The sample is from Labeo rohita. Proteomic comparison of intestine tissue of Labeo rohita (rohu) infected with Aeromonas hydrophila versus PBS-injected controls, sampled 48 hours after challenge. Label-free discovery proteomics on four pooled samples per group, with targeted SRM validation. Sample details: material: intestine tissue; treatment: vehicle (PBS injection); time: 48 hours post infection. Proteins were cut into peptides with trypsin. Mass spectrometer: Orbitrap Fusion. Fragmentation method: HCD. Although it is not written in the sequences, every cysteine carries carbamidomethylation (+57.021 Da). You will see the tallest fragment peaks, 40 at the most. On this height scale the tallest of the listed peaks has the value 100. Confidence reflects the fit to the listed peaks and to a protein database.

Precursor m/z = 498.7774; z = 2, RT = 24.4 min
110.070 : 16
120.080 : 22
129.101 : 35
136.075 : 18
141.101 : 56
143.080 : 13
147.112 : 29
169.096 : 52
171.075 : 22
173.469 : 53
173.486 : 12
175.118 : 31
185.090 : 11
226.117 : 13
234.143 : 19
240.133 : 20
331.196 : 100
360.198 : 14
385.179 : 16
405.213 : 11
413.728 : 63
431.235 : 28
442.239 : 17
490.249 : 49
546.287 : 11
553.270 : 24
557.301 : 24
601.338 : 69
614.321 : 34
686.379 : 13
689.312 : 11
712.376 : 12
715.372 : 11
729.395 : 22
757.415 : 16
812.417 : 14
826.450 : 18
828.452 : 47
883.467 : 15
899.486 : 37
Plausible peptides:
#1 PAAANQIPSK (99%)
Mods: none
Calculated mass: 995.5400 Da
Precursor error: +0.3 ppm
Bonds covered: 8 of 9
Precursor neutral mass: 995.540 Da
Order not fixed by the main ion series: N5-Q6
Interpreted peaks: y_3 (331.196), a_2 (141.101), b_2 (169.096), y_8 (828.452), y_9 (899.486), y_1-H2O (129.101), y_1 (147.112), b_6 (553.270), b_3 (240.133), y_2 (234.143), internal-AANQ (385.179), y_7 (757.415), y_6 (686.379)